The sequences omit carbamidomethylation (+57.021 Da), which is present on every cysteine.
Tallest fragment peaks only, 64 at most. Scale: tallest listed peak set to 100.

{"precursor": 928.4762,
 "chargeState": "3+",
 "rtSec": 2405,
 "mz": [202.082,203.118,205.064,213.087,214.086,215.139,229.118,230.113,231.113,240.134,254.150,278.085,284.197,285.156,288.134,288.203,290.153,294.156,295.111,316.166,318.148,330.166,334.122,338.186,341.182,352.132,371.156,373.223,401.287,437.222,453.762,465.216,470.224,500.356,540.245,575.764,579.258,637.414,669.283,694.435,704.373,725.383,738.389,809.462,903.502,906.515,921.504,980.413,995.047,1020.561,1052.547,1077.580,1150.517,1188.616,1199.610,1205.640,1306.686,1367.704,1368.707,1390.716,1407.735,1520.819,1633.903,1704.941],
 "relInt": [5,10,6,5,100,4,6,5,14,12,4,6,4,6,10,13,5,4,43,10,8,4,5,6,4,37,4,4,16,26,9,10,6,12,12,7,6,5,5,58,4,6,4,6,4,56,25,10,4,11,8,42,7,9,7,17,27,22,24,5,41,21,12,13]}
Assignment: FM(ox)GINSEGQVALLTTQGNPN(deam)GHVILR
Estimated probability: 0.99
Elemental formula: C120H195N35O39S; Calculated monoisotopic mass: 2782.4072 Da; Share of listed intensity explained: 67%; Neutral mass: 2782.407 Da; Residues whose order the peaks leave open: F1-M2, S6-E7, G8-Q9, L25-R26
Fragment matches: [(202.082, "int NS"), (205.064, "int M(ox)G"), (213.087, "int PN(deam)"), (215.139, "int LT"), (230.113, "int TQ"), (231.113, "b2-64"), (284.197, "int VAL"), (285.156, "int GIN"), (288.134, "b3-64"), (288.203, "y2"), (294.156, "int GHV"), (295.111, "b2"), (318.148, "int M(ox)GI"), (334.122, "b3-18"), (352.132, "b3"), (401.287, "y3"), (437.222, "a4"), (453.762, "y8^2"), (465.216, "b4"), (500.356, "y4"), (579.258, "b5"), (637.414, "y5"), (694.435, "y6"), (704.373, "y13^2"), (809.462, "y7"), (906.515, "y8"), (980.413, "b9"), (995.047, "y19^2"), (1020.561, "y9"), (1077.580, "y10"), (1150.517, "b11"), (1188.616, "y11-17"), (1199.610, "b12-64"), (1205.640, "y11"), (1306.686, "y12"), (1390.716, "y13-17"), (1407.735, "y13"), (1520.819, "y14"), (1633.903, "y15"), (1704.941, "y16")]

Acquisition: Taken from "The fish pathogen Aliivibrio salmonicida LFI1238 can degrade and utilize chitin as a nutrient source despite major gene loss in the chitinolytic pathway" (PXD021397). Biological source: Aliivibrio salmonicida LFI1238. Recorded for this sample: strain: LFI1238; medium: minimal medium with 1% beta-chitin as sole carbon source; time: mid-exponential phase. Protein cleavage by trypsin. The instrument in this experiment was Q Exactive; ions were fragmented by HCD.